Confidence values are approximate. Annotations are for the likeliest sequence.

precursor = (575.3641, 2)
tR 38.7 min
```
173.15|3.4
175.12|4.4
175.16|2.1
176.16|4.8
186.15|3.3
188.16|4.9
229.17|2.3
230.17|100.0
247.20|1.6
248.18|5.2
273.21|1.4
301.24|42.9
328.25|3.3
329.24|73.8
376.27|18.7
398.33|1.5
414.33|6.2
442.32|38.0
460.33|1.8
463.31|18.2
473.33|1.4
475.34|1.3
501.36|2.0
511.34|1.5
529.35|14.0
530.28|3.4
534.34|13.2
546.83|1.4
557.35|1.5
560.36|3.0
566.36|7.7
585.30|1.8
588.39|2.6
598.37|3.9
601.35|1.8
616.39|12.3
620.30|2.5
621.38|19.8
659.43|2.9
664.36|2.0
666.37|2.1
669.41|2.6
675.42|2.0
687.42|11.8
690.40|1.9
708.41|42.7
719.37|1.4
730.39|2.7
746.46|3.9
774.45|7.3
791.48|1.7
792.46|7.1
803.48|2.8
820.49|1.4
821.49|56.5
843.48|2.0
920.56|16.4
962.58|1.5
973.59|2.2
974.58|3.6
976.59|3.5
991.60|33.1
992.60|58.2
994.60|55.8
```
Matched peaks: y(1) +K[TMT6plex] (376.27); y(2) +S (463.31); y(3) +A (534.34); y(4) +S (621.38); y(5) +S (708.41); y(6) +L (821.49); b(1) +[TMT6plex]-V (329.24); b(2) +L (442.32); b(3) +S (529.35); b(4) +S (616.39); b(5) +A (687.42); b(6) +S (774.45); y(5)-H2O (690.40); y(6)-H2O (803.48); b(3)-H2O (511.34); b(4)-H2O (598.37); b(5)-H2O (669.41); a(1) (301.24); a(2) (414.33); a(3) (501.36); a(4) (588.39); a(5) (659.43); a(6) (746.46); prec-H2O++ (566.36); whole tag (230.17)
Sequence: [TMT6plex]-VLSSASK[TMT6plex] (confidence 99%)
Modifications: a TMT 6/10/11-plex tag on the N-terminus and a TMT 6/10/11-plex tag on K7 | Formula: C45[13C]8H94N10[15N]2O15 | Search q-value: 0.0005 | Neutral mass: 1148.714 Da | Order not shown by the fragments: none

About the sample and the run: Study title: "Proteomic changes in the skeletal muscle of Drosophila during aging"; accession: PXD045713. The sample material stems from Drosophila melanogaster. Sample conditions: run type: fraction series; strain: w1118; material: thorax (skeletal muscle), male; mixed conditions: age 1 week and 8 weeks; fraction: 4. Digestion: trypsin. Fragmentation by HCD; spectra measured on Orbitrap Fusion.